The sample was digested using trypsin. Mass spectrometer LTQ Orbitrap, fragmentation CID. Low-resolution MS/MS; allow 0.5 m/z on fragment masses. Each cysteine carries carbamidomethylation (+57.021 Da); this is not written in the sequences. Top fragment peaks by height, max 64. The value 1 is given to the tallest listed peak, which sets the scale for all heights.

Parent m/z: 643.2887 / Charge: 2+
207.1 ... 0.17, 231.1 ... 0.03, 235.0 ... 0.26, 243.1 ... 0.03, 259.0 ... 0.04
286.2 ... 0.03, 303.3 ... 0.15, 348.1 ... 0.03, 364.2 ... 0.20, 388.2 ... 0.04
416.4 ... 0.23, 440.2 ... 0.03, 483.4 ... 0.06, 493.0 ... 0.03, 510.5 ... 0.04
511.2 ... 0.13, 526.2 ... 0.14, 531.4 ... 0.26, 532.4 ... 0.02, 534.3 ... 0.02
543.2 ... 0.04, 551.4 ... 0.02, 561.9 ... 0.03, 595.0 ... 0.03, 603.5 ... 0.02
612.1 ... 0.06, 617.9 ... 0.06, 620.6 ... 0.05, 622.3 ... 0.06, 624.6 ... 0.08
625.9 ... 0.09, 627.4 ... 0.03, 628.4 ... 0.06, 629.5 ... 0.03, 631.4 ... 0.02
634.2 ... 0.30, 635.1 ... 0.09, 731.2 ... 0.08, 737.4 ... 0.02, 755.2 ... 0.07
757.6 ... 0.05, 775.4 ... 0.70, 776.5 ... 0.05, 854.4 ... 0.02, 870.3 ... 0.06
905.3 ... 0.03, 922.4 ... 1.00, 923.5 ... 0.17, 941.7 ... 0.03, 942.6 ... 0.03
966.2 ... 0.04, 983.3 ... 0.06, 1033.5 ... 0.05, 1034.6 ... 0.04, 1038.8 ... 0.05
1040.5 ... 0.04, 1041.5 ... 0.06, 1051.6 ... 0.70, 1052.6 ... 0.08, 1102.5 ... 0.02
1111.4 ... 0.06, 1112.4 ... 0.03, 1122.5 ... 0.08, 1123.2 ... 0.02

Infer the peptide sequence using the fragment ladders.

The precursor ion at m/z 643.2887 carries charge 2+, so its neutral mass is 1284.563 Da.

y fragments, read from the C-terminus, starting with one water and one proton (19.018):
y2 303.3: +284.3 = a gap, perhaps F + H, or H + M(+15.99), or K/Q + R
y3 416.4: +113.1 = L/I
y4 531.4: +115.0 = D
y6 775.4: +244.0 = a gap, perhaps D + E, or F + P, or L/I + M, or M(+15.99) + P
y7 922.4: +147.0 = F
y8 1051.6: +129.2 = E
y9 1122.5: +70.9 = A
Last y ion to whole peptide (MH+): 163.1 = Y

From the N-terminus, the b series, with one proton (1.007) as its origin:
b2 235.0: +234.0 = a gap, perhaps A + Y, or F + S, or H + P, or M(+15.99) + S
b3 364.2: +129.2 = E
b4 511.2: +147.0 = F
b6 755.2: +244.0 = a gap, perhaps D + E, or F + P, or L/I + M, or M(+15.99) + P
b7 870.3: +115.1 = D
b8 983.3: +113.0 = L/I
b9 1111.4: +128.1 = K/Q
What is left from the last b ion to MH+ less water: 156.2 = R

Putting the steps together: YAEF[gap 244.0]DL(K/Q)R. This is not a full sequence. Leu and Ile weigh the same, so both are written L.

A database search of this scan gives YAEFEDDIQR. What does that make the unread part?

244.0 Da is ED, whose residues add up to 244.070.
Its calculated mass is 1284.562 Da, and the precursor gives 1284.563.

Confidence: 99%
Peak identities: y2 at 303.3, y3 at 416.4, y4 at 531.4, y6 at 775.4, y7 at 922.4, y8 at 1051.6, y8 2+ at 526.2, y9 at 1122.5, b2 at 235.0, b3 at 364.2, b4 at 511.2, b6 at 755.2, b7 at 870.3, b8 at 983.3, b9 at 1111.4, y2-NH3 at 286.2, y5-H2O at 628.4, y8-H2O at 1033.5, b5-H2O at 622.3, b6-H2O at 737.4, a2 at 207.1, precursor-H2O 2+ at 634.2, y4 M+1 at 532.4, y5-H2O M+1 at 629.5, y6 M+1 at 776.5, y7 M+1 at 923.5, y8-H2O M+1 at 1034.6, y8 M+1 at 1052.6, b9 M+1 at 1112.4